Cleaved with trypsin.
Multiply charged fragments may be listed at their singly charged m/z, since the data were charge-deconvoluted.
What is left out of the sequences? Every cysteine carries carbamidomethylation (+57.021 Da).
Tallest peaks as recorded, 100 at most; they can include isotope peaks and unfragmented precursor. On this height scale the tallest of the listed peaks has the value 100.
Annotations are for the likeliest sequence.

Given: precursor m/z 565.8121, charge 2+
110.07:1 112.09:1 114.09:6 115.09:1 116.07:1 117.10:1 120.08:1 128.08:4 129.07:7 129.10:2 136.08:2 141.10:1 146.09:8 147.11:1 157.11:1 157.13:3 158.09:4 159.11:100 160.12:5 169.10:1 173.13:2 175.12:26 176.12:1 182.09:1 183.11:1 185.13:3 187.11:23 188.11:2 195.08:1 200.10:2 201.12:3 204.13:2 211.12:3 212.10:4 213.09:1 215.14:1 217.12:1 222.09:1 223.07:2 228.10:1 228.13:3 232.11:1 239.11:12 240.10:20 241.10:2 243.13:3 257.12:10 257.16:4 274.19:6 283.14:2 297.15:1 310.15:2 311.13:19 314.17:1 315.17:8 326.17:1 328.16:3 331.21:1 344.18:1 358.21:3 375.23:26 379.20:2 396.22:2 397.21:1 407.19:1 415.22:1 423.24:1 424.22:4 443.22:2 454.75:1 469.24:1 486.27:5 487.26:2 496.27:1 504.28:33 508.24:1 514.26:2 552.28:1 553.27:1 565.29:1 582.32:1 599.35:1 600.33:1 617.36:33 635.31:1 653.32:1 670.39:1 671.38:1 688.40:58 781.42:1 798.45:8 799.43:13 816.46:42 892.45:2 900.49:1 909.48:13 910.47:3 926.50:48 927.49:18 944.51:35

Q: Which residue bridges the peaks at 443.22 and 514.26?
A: Spacing 71.04 -> alanine (A), residue mass 71.04.

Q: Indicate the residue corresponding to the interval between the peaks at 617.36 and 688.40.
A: The distance between the peaks is 71.04, which fits the residue mass of alanine (A), 71.04.

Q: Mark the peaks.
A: 112.09 immonium R-NH3, 157.11 y1-H2O+, 157.13 int(AL-CO), 158.09 y1-NH3+, 159.11 a2+, 160.12 a2+ 13C, 169.10 b2-H2O+, 173.13 int(TV-CO), 175.12 y1+, 176.12 y1+ 13C, 183.11 int(TV-H2O), 185.13 int(AL), 187.11 b2+, 188.11 b2+ 13C, 200.10 int(QA), 201.12 int(TV), 215.14 int(LE-CO), 228.13 int(VQ), 243.13 int(LE), 257.12 int(QQ), 257.16 y2-NH3+, 274.19 y2+, 297.15 b3-H2O+, 314.17 int(ALE), 315.17 b3+, 326.17 int(LET-H2O), 328.16 int(QQA), 344.18 int(LET), 358.21 y3-NH3+, 375.23 y3+, 415.22 int(ALET), 443.22 b4+, 486.27 y4-H2O+, 504.28 y4+, 514.26 b5+, 599.35 y5-H2O+, 600.33 y5-NH3+, 617.36 y5+, 670.39 y6-H2O+, 671.38 y6-NH3+, 688.40 y6+, 798.45 y7-H2O+, 799.43 y7-NH3+, 816.46 y7+, 926.50 y8-H2O+, 927.49 y8-NH3+, 944.51 y8+

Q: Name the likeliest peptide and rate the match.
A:
  SVQQALETVR - 0.99

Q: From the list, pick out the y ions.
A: y1, y2, y3, y4, y5, y6, y7 and y8.

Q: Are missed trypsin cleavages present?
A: Count: 0.

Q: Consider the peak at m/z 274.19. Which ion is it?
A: At m/z 274.19 the ion is y2+, which denotes the last 2 residues (VR), charge 1+.

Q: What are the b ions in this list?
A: b2, b3, b4 and b5.